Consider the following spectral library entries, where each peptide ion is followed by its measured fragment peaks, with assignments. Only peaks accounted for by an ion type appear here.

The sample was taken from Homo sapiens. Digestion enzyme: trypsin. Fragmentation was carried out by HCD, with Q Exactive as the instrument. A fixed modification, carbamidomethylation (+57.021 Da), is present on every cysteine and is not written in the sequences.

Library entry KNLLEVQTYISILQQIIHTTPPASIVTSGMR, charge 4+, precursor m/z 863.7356
[
558.300,"100" y11++
1115.589,"45" y11
1018.538,"36" y10
650.331,"27" y6
551.262,"25" y5
136.076,"22" imm Y
746.388,"17" y7-NH3
1089.594,"15" b9
185.166,"14" internal-IV-CO
242.151,"14" internal-LQ
276.136,"13" y5++
850.442,"13" y8
697.424,"10" b6
1160.164,"10" b20-H2O++
509.774,"9" y10++
825.490,"9" b7
693.395,"9" b12-NH3++
645.361,"9" b11++
1169.165,"8" b20++
213.161,"8" internal-IV
763.419,"8" y7
1317.690,"8" y13
370.211,"8" internal-LQQ
450.214,"7" y4
921.485,"7" y9
175.120,"6" y1
]
Probability: 99%